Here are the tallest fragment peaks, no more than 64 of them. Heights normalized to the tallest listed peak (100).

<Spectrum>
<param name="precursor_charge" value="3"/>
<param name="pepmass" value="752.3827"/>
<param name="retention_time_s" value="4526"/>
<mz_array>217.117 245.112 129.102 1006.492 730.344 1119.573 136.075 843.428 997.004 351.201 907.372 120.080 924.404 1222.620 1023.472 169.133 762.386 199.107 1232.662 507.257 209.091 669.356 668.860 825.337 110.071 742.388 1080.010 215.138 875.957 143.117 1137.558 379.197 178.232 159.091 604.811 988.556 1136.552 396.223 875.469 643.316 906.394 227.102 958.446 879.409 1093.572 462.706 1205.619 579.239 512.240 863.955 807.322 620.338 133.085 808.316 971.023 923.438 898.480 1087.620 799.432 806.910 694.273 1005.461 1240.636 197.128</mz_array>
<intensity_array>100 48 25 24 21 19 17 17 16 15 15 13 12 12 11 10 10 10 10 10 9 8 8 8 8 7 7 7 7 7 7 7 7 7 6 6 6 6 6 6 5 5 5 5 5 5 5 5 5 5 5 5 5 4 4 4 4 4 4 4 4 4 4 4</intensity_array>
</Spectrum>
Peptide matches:
#1 QPSGPEDNVVIIYLSRAGNPE (0.90)
Molecular formula: C98H155N27O34
Monoisotopic mass: 2254.1230 Da
Mass error: +1.5 ppm
Explained intensity: 43%
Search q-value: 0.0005
Precursor neutral mass: 2254.126 Da
Fragment annotation: 245.11 (y2), 1006.49 (y9), 730.34 (y7), 1119.57 (y10), 136.08 (imm Y), 843.43 (y8), 997.00 (b19-H2O²⁺), 907.37 (b9-NH3), 924.40 (b9), 1023.47 (b10), 1232.66 (y11), 209.09 (b2-NH3), 825.34 (b8), 875.96 (b16-H2O²⁺), 1137.56 (b11 iso1), 1136.55 (b11), 643.32 (y6), 906.39 (b9-H2O), 227.10 (y2-H2O), 579.24 (b6-NH3), 807.32 (b8-H2O), 808.32 (b8-NH3), 694.27 (b7-NH3), 1005.46 (b10-H2O)

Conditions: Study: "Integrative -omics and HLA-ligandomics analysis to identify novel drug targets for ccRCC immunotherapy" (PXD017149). Sample organism: Homo sapiens. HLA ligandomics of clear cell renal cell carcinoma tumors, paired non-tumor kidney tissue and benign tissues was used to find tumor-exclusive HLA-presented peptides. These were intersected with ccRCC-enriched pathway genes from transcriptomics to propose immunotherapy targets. No digest: the peptides were measured without adding a protease. Acquisition: HCD on LTQ Orbitrap.